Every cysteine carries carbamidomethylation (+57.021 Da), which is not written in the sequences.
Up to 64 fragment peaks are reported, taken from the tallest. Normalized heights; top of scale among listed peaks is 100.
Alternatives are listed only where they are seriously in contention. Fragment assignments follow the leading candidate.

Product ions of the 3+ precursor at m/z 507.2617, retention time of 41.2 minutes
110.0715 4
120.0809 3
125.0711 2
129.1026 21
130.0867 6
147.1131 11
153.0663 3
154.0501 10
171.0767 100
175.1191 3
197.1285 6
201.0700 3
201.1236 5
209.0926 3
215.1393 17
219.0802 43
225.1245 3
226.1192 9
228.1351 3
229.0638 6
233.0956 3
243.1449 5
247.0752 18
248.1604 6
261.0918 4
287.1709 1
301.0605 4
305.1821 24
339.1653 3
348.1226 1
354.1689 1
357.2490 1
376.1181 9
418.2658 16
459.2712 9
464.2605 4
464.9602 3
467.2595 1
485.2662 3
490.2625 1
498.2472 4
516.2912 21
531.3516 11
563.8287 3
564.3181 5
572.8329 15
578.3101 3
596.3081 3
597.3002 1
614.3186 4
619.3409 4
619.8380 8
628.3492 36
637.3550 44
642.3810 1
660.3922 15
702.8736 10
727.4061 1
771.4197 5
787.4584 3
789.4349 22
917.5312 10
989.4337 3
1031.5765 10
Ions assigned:
- y(1), 147.1131
- y(2), 248.1604
- y(3), 305.1821
- y(4), 418.2658
- y(5), 531.3516
- y(6), 660.3922
- y(7), 789.4349
- y(8), 917.5312
- y(8)++, 459.2712
- y(9), 1031.5765
- y(9)++, 516.2912
- y(10)++, 572.8329
- y(11)++, 637.3550
- y(12)++, 702.8736
- b(2), 247.0752
- b(3), 376.1181
- b(8), 989.4337
- y(1)-H2O, 129.1026
- y(1)-NH3, 130.0867
- y(3)-H2O, 287.1709
- y(4)-NH3++, 201.1236
- y(6)-H2O, 642.3810
- y(7)-H2O, 771.4197
- y(10)-H2O++, 563.8287
- y(10)-NH3++, 564.3181
- y(11)-H2O++, 628.3492
- b(2)-H2O, 229.0638
- a(2), 219.0802
- a(3), 348.1226
- internal IN, 228.1351
- internal ME-CO, 233.0956
- internal NK, 243.1449
- internal ME, 261.0918
Best candidate: N[Deamidated]MEINKEELLGTK
Certainty: 99%
Calculated monoisotopic mass: 1518.7600 Da | Bond coverage: 12 of 12 | Source protein: Small ribosomal subunit protein mS35 (MRPS35, P82673) | Protein positions: 275-287 | Organism: Homo sapiens | Order taken from the database: none

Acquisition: Sample from Homo sapiens. Protease used: trypsin. Dissociation method: HCD.